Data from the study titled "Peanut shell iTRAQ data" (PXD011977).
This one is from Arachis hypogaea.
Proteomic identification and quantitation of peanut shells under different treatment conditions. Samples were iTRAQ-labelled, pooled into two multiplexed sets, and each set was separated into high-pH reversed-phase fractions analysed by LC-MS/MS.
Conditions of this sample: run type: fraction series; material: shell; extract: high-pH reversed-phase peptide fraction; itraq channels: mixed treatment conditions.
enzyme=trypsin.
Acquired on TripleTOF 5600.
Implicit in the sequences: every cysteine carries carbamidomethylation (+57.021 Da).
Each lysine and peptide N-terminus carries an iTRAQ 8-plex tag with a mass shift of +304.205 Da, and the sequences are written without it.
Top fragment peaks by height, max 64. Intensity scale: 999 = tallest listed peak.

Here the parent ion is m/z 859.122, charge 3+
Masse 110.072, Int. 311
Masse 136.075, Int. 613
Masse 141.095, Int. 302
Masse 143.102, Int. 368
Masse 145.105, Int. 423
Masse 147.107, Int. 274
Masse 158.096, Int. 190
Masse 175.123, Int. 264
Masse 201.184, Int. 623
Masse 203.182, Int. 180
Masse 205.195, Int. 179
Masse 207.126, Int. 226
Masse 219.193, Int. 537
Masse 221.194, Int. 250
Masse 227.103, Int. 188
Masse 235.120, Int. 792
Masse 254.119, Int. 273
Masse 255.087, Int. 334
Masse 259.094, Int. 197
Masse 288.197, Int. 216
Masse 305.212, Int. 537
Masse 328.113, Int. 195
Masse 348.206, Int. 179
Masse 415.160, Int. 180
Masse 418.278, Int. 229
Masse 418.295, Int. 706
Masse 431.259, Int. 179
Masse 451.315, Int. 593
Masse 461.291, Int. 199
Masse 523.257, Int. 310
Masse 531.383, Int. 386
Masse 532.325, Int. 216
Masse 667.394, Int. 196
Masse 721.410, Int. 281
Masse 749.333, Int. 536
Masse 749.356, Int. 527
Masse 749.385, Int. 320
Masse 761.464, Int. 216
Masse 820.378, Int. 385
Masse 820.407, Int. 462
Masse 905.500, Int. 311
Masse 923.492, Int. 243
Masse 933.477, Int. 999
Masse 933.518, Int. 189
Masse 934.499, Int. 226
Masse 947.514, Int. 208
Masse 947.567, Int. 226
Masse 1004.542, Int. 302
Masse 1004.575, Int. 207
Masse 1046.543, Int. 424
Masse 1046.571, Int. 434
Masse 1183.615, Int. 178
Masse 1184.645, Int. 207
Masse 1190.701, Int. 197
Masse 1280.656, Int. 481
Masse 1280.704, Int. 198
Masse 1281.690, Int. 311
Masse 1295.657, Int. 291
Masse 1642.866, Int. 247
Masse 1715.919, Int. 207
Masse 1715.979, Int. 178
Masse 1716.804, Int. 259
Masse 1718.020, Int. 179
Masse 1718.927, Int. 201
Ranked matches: {"LITEADGYQPHLIAPEQGYR": "firm"}
Mods: only the fixed ones | Matched intensity: 37% | Bond coverage: 11 of 19 | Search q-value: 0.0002 | Residues the ladder does not order: T3-E4, A5-G7, Y8-Q9, P15-E16, Q17-R20
Annotation: H immonium 110.072, Y immonium 136.075, whole tag 305.212, b1 418.295, y4 523.257, b2 531.383, int PHLIA 532.325, y6 749.356, b4 761.464, y7 820.407, b14-NH3++ 905.500, y8 933.477, b7 1004.542, y9 1046.571, y10 1183.615, y11 1280.656, b9 1295.657, b12 1642.866